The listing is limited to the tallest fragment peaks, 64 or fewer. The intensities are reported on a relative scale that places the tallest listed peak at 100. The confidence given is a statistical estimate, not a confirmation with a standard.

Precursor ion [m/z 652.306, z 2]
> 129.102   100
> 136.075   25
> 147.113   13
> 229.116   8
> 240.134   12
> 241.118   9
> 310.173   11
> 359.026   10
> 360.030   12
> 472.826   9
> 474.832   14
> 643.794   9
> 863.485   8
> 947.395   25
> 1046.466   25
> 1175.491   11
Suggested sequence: KEVYEEESYK (0.99)
Mods: none
Calculated monoisotopic mass: 1302.5980 Da
Explained intensity: 82%
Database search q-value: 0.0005
Observed mass: 1302.597 Da
Ions assigned: y1-H2O 129.10, Y immonium 136.08, y1 147.11, internal-EV 229.12, b2-H2O 240.13, b2-NH3 241.12, y2 310.17, parent-NH3 2+ 643.79, y7 947.40, y8 1046.47, y9 1175.49

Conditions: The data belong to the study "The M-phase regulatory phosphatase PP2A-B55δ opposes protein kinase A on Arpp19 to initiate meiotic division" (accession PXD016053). This one is from Xenopus laevis. Proteolysis was carried out with trypsin. Spectra from Q Exactive Plus.